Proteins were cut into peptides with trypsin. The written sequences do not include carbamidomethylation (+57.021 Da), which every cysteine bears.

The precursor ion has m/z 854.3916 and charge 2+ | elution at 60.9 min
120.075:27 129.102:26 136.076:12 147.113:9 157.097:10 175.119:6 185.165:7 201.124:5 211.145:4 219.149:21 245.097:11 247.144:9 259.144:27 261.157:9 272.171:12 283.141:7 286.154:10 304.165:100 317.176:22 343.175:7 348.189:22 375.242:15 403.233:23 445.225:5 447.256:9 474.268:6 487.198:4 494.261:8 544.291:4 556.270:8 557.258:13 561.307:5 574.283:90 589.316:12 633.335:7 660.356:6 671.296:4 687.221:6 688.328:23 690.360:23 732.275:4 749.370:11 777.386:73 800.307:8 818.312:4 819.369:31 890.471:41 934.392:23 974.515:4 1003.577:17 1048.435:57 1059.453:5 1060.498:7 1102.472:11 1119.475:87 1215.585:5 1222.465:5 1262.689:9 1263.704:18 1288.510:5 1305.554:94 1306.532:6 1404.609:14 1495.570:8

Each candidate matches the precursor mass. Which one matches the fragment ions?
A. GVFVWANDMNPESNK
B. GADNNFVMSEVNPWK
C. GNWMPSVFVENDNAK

A - GVFVWANDMNPESNK.

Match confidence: 99%
Peak labels:
* 129.102 = a2
* 147.113 = y1
* 157.097 = b2
* 219.149 = internal VF-CO
* 247.144 = internal VF
* 261.157 = y2
* 286.154 = b3-H2O
* 304.165 = b3
* 348.189 = y3
* 375.242 = a4
* 403.233 = b4
* 487.198 = internal WAND
* 556.270 = y5-H2O
* 557.258 = y5-NH3
* 574.283 = y5
* 589.316 = b5
* 660.356 = b6
* 671.296 = y6-NH3
* 688.328 = y6
* 819.369 = y7
* 934.392 = y8
* 1048.435 = y9
* 1119.475 = y10
* 1288.510 = y11-NH3
* 1305.554 = y11
* 1404.609 = y12